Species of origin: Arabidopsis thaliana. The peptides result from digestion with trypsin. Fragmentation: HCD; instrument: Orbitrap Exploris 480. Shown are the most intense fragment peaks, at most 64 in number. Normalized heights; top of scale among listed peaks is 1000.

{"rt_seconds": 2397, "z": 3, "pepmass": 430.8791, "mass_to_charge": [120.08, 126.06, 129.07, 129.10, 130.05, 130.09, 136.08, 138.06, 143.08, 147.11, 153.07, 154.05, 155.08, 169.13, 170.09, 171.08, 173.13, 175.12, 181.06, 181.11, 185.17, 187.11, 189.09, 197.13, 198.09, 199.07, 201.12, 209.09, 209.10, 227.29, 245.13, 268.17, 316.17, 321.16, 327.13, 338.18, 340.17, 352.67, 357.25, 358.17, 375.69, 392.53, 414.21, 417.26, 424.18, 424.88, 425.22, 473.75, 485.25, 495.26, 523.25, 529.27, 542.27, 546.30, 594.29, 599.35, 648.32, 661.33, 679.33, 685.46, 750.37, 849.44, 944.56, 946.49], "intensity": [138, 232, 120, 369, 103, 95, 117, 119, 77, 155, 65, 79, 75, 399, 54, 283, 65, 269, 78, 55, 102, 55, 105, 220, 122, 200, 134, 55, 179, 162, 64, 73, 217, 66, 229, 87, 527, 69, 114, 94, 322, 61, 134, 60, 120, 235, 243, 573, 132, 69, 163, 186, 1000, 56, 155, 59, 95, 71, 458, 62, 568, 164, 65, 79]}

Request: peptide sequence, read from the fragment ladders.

Neutral mass 1289.615 Da (precursor m/z 430.8791, 3+).

From the C-terminus, the y series, with water plus one proton (19.018) as its origin:
y1 175.12: +156.10 = R
y2 338.18: +163.06 = Y
y3 485.25: +147.07 = F
y4 542.27: +57.02 = G
y5 679.33: +137.06 = H
y6 750.37: +71.04 = A
y7 849.44: +99.07 = V
y8 946.49: +97.05 = P
Step from the final y ion to the whole peptide (MH+): 344.13 = a gap that this step does not resolve

These singly charged ions give only part of the sequence: [gap 344.13]PVAHGFYR.

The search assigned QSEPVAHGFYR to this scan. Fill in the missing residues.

QSE weighs 344.133, for the gap of 344.13.
The whole peptide comes to 1289.615 Da, against 1289.615 measured.

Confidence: 0.99
Fragment matches: 120.08 immonium F; 136.08 immonium Y; 169.13 internal PV-CO; 175.12 y_1; 181.11 internal AH-CO; 197.13 internal PV; 198.09 b_2-H2O; 199.07 b_2-NH3; 209.10 internal AH; 268.17 internal PVA; 316.17 y_8(3+); 321.16 y_2-NH3; 327.13 b_3-H2O; 338.18 y_2; 340.17 y_5(2+); 375.69 y_6(2+); 424.18 b_4-H2O; 424.88 p-H2O(3+); 425.22 y_7(2+); 473.75 y_8(2+); 485.25 y_3; 523.25 b_5-H2O; 529.27 y_9-H2O(2+); 542.27 y_4; 594.29 b_6-H2O; 679.33 y_5; 750.37 y_6; 849.44 y_7; 946.49 y_8